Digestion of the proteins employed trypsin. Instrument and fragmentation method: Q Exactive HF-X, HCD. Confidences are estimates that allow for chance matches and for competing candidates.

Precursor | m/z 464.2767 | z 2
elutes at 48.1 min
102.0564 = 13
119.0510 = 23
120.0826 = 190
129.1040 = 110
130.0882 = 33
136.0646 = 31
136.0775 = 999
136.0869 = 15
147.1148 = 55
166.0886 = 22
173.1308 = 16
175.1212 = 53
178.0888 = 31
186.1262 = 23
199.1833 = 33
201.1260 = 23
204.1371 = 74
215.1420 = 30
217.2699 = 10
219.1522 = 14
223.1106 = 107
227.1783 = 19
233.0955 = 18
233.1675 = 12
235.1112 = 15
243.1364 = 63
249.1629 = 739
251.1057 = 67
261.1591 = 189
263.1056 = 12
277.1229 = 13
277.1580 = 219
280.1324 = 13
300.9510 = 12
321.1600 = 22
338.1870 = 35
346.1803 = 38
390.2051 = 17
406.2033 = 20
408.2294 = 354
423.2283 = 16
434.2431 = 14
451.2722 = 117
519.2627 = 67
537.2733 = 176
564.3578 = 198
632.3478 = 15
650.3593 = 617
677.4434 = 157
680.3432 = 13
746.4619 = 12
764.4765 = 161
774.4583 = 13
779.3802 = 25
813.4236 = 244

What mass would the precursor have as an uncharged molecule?
In daltons, 926.539, from (m/z − 1.00728) × 2.

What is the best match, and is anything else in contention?
YSLILYR [99%]

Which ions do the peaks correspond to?
m/z 136.0775: imm. Y
m/z 175.1212: y1
m/z 223.1106: a2
m/z 233.0955: b2-18
m/z 251.1057: b2
m/z 321.1600: y2-17
m/z 338.1870: y2
m/z 346.1803: b3-18
m/z 434.2431: y3-17
m/z 451.2722: y3
m/z 564.3578: y4
m/z 677.4434: y5
m/z 746.4619: y6-18
m/z 764.4765: y6

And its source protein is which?
RepB protein (CKN69_13220, A0A7Z8CWC4, Carnobacterium divergens), residues 160 to 166.

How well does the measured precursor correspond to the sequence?
The mass error is +17.5 ppm, as the calculated m/z is 464.2686.